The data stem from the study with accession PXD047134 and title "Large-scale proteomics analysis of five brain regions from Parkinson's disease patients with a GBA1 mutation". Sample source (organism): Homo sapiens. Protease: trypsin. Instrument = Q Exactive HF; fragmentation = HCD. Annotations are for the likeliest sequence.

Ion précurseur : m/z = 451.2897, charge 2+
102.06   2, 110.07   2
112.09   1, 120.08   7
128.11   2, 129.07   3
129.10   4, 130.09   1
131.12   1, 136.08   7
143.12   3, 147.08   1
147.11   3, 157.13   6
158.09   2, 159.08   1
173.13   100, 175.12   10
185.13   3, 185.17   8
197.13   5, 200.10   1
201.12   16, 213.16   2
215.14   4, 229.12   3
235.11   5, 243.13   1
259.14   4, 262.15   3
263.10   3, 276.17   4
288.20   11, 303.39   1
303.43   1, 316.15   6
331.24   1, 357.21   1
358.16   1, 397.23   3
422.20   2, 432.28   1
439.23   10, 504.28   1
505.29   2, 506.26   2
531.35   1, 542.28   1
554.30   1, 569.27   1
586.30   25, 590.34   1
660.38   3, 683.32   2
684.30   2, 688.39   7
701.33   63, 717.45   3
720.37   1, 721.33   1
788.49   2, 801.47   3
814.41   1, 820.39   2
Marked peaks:
  129.10 y1-H2O
  130.09 y1-NH3
  147.11 y1
  157.13 a2
  185.13 b2
  432.28 y4
  531.35 y5
  717.45 y7
  788.49 y8
Top candidate: IASVVALTK (0.70)
Precursor neutral mass: 900.565 Da